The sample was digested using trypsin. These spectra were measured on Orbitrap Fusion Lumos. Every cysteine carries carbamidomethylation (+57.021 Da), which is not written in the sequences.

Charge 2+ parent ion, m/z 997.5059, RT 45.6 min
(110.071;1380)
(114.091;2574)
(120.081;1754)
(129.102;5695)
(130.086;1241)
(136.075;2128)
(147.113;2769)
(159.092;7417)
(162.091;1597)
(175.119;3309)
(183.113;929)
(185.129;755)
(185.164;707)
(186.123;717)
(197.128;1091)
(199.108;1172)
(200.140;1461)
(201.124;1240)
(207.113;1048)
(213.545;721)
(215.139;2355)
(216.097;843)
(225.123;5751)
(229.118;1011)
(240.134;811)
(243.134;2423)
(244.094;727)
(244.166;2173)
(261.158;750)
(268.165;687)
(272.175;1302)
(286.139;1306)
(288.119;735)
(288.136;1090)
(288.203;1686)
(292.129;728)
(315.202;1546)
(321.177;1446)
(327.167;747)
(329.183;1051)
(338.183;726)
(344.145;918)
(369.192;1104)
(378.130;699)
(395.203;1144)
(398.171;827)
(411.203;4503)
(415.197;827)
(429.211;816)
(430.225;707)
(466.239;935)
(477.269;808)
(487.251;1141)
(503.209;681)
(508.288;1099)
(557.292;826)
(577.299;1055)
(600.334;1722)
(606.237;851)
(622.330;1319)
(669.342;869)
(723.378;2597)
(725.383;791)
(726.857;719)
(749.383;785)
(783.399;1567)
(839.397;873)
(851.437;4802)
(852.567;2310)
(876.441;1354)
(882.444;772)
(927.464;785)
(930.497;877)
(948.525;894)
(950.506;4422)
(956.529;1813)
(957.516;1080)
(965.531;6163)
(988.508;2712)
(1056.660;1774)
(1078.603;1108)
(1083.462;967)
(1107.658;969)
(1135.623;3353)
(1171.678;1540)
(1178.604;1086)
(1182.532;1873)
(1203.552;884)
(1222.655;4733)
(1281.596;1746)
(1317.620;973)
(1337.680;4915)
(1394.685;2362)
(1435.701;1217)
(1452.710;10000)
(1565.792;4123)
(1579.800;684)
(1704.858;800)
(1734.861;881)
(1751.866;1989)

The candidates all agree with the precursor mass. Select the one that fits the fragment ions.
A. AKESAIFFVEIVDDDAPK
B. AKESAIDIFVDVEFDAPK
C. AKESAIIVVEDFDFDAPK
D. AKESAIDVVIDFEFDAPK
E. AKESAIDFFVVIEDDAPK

Answer C: AKESAIIVVEDFDFDAPK.

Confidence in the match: almost certain, 99%
Explained peaks: 120.081 is imm(F) | 129.102 is y1-H2O | 130.086 is y1-NH3 | 147.113 is y1 | 183.113 is b2-NH3 | 200.140 is b2 | 244.166 is y2 | 315.202 is y3 | 329.183 is b3 | 430.225 is y4 | 487.251 is b5 | 577.299 is y5 | 600.334 is b6 | 839.397 is y7 | 988.508 is parent-H2O(2+) | 1083.462 is y9 | 1182.532 is y10 | 1281.596 is y11 | 1394.685 is y12